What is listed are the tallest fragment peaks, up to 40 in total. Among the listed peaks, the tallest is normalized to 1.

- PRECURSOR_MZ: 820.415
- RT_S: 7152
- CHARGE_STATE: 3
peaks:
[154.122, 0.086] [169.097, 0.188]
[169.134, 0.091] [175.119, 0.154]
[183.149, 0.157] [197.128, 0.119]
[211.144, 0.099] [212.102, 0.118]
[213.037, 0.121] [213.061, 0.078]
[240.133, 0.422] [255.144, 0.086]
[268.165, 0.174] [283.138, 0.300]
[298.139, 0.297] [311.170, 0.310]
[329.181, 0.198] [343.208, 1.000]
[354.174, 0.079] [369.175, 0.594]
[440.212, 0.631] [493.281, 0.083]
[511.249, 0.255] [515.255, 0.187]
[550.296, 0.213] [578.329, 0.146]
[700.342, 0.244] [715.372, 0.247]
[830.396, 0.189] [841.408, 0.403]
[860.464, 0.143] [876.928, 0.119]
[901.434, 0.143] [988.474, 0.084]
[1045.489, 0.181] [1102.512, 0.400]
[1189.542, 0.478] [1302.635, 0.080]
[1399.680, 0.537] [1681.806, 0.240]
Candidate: (+42.01)-SAPAAAPVAPGGAPLSGGSADSLGDPAR
Certainty: high, 99%
Modified residues: acetylation on the N-terminus
Molecular formula: C104H167N31O38
Bond coverage: 18 of 27
Protein: molybdopterin molybdotransferase (CHLRE_06g282150v5, A8J236)
Species: Chlamydomonas reinhardtii
Neutral mass: 2458.223 Da
Stretches of unproven order: S1-P3, P7-V8, P10-A13, S22-L23, G24-D25, P26-A27
Ions assigned: 169.10 [internal AP], 169.13 [internal PV-28], 175.12 [y_1], 183.15 [internal PL-28], 197.13 [internal PV], 211.14 [internal PL], 212.10 [internal PGG], 240.13 [internal APA], 268.17 [internal APV], 283.14 [internal APGG], 298.14 [b_3], 311.17 [internal APAA], 343.21 [y_3], 369.18 [b_4], 440.21 [b_5], 511.25 [b_6], 515.26 [y_5], 700.34 [y_15(2+)], 715.37 [y_7], 830.40 [y_8], 841.41 [y_19(2+)], 876.93 [y_20(2+)], 901.43 [y_9], 988.47 [y_10], 1045.49 [y_11], 1102.51 [y_12], 1189.54 [y_13], 1302.64 [y_14], 1399.68 [y_15], 1681.81 [y_19]

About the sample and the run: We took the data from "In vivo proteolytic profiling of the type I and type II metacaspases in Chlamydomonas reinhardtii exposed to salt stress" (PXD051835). Biological source: Chlamydomonas reinhardtii. Cell lysis, protein N-termini and lysines butyrylated with light (wild type) or heavy 13C4 (mutant) NHS-butyrate, 1:1 mixing, ArgC-like trypsin digestion, SCX N-terminal peptide enrichment, methionine oxidation; nanoLC C18, Q Exactive HF DDA top-8. Recorded for this sample: material: cells; extract: N-terminal peptides enriched by strong cation exchange; mix: wild type (light label) and metacaspase mutant (heavy label). Digestion was done with trypsin. The instrument was Q Exactive HF, and the fragmentation method was HCD.